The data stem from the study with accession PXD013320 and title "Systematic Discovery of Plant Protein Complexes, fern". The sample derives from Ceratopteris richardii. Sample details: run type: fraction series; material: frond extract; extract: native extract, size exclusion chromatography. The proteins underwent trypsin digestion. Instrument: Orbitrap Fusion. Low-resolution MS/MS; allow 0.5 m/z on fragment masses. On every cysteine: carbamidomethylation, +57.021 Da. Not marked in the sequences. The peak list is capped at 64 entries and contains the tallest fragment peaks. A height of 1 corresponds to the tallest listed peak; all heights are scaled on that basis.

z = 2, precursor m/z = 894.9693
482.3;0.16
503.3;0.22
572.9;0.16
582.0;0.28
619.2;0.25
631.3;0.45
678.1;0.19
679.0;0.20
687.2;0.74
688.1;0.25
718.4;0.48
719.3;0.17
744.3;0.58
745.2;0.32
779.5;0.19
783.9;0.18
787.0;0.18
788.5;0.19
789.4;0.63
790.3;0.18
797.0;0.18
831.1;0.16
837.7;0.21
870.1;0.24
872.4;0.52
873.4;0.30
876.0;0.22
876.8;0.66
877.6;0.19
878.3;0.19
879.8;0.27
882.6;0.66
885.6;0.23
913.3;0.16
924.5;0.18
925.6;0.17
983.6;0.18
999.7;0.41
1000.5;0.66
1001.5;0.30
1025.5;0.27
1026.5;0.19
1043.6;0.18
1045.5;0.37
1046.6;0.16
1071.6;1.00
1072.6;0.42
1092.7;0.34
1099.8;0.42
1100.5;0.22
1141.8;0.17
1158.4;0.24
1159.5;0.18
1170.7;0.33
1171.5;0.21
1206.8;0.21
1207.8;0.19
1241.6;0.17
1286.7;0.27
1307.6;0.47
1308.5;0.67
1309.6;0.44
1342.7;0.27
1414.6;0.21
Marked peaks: 503.3 is y4, 619.2 is b6, 631.3 is y5, 718.4 is b7, 719.3 is b7 iso1, 744.3 is y6, 745.2 is y6 iso1, 789.4 is b8, 790.3 is b8 iso1, 837.7 is y15(2+), 872.4 is y7, 873.4 is y7 iso1, 1000.5 is y8, 1001.5 is y8 iso1, 1045.5 is b10, 1046.6 is b10 iso1, 1071.6 is y9, 1072.6 is y9 iso1, 1158.4 is b11, 1159.5 is b11 iso1, 1170.7 is y10, 1171.5 is y10 iso1, 1241.6 is y11, 1286.7 is b12, 1342.7 is y12, 1414.6 is b13
Likeliest peptide: DPSFTAVAQQLQQSLR
Posterior probability: 0.99
Calculated mass: 1787.9166 Da | Matched intensity: 46% | Measured neutral mass: 1787.924 Da